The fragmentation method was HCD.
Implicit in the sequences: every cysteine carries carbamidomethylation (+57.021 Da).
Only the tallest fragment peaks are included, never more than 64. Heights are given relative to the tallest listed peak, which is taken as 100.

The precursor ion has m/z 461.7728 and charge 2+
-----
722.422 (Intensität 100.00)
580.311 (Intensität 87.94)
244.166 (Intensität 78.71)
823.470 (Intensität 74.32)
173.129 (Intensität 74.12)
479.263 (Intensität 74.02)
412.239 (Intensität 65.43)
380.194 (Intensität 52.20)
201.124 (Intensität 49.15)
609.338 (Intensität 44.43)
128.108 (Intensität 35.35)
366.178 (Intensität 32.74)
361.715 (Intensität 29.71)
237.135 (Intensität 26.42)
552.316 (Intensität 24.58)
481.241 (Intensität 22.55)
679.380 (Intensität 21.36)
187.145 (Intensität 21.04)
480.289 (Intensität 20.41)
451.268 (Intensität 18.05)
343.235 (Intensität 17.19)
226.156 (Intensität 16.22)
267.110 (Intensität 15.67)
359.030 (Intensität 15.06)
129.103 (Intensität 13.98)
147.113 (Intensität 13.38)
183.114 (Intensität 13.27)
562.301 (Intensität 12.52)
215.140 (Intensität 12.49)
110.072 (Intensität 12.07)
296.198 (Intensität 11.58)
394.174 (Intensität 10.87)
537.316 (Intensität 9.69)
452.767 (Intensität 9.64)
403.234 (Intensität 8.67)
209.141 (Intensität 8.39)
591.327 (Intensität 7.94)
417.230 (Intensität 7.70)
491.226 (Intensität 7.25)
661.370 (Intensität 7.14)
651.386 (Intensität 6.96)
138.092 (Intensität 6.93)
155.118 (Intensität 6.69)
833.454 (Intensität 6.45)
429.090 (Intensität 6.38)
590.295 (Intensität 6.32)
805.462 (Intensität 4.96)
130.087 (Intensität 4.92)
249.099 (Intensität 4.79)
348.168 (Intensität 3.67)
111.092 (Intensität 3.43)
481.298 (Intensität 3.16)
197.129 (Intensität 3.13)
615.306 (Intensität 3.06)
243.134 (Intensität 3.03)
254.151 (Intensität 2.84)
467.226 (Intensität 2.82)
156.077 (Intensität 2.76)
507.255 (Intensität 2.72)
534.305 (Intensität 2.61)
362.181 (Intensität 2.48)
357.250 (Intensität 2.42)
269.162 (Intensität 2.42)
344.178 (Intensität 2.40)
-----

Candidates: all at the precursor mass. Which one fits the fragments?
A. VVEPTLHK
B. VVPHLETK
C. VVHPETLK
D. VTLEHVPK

The answer is D. The matched b and y ions number 3 for A, 4 for B, 4 for C and 11 for D.

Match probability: 0.99
Peak assignments: Imm-H (110.072) | y1-H2O+ (129.103) | y1-NH3+ (130.087) | y1+ (147.113) | a2+ (173.129) | b2-H2O+ (183.114) | int(TL-CO) (187.145) | int(VP) (197.129) | b2+ (201.124) | int(HV-CO) (209.141) | int(TL) (215.140) | y2-H2O+ (226.156) | int(HV) (237.135) | int(LE) (243.134) | y2+ (244.166) | int(EH-H2O) (249.099) | int(EH) (267.110) | b3-H2O+ (296.198) | y3+ (343.235) | int(EHV-H2O) (348.168) | y6++ (361.715) | int(LEH-H2O) (362.181) | int(EHV) (366.178) | int(LEH) (380.194) | y7-H2O++ (403.234) | y7++ (412.239) | prec-H2O++ (452.767) | int(LEHV) (479.263) | int(TLEH) (481.241) | a5+ (552.316) | b5-H2O+ (562.301) | b5+ (580.311) | y5-H2O+ (591.327) | y5+ (609.338) | a6+ (651.386) | b6-H2O+ (661.370) | b6+ (679.380) | y6+ (722.422) | y7-H2O+ (805.462) | y7+ (823.470)